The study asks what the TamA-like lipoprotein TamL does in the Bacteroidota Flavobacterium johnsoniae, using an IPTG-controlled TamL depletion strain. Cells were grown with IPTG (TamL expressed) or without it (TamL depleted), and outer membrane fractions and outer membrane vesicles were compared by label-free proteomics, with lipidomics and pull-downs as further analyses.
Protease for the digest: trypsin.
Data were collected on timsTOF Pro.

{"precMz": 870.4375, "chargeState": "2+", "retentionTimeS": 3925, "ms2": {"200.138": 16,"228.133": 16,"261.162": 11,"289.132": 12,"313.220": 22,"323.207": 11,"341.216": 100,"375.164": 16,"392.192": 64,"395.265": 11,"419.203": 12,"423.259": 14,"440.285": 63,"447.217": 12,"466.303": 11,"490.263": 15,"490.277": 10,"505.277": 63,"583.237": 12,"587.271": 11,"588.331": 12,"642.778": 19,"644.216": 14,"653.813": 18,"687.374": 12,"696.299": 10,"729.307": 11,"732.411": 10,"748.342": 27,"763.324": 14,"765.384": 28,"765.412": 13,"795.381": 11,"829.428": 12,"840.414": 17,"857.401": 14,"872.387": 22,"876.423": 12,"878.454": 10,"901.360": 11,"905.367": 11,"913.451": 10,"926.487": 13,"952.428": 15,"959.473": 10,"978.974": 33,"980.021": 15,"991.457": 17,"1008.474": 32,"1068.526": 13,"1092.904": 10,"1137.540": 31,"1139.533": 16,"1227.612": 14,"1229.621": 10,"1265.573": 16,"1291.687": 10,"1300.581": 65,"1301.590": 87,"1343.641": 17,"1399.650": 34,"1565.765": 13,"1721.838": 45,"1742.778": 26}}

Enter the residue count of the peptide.
14 residues long.

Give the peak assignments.
392.19,y3 +MNK
505.28,y4 +L
1008.47,y8
1300.58,y10 +YE
1399.65,y11 +V
228.13,b2 +LN
341.22,b3 +I
440.29,b4 +V
375.16,y3-NH3
876.42,y7-H2O
991.46,y8-NH3
323.21,b3-H2O
423.26,b4-NH3
200.14,a2
313.22,a3
490.26,int. NIVY
1301.59,y10 isotope

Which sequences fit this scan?
LNIVYENEPYLMNK
Assignment confidence: 99%
Other contenders: -

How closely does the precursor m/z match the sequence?
The error is +0.3 ppm relative to the theoretical m/z of 870.4373.

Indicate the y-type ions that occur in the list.
y3, y4, y8, y10 and y11.

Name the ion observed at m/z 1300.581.
The peak at m/z 1300.581 comes from y10, that is, the last 10 residues (YENEPYLMNK), charge 1+.